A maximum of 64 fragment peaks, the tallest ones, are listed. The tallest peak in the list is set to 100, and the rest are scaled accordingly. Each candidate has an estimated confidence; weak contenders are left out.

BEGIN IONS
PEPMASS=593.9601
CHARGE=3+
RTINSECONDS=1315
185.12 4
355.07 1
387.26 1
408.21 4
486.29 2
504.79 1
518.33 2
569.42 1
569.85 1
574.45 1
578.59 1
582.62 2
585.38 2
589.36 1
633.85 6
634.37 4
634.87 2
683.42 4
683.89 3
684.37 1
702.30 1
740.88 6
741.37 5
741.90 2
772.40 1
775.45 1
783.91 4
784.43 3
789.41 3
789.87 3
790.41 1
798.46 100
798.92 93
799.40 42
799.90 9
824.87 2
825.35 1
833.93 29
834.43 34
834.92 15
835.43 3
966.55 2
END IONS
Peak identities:
633.85  y11²⁺
683.42  y12²⁺ +V
740.88  y13²⁺ +D
798.46  y14²⁺ +D
833.93  y15²⁺ +A
185.12  b2 +LA
789.41  y14-H2O²⁺
486.29  a5
Best match: LADDVEEYGTVESKPK (prob. 90%)
Mods: none; Calculated mass: 1778.8574 Da; Mass error: +0.6 ppm; Organism: Bifidobacterium longum; Measured neutral mass: 1778.858 Da; Residues the ladder does not order: E6-K16

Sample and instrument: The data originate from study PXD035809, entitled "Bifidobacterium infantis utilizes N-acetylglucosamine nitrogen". Species listed for the study: Bifidobacterium longum subsp. infantis and Bifidobacterium longum subsp. infantis ATCC 15697 = JCM 1222 = DSM 20088. The sample: strain: ATCC 15697 (UMA 272); material: cells; medium: modified MRS with L-cysteine 0.03% only; time: mid-exponential phase. Proteins were subjected to digestion with trypsin. Spectra were acquired on Orbitrap Fusion. Expect fragment mass errors of up to 0.5 m/z.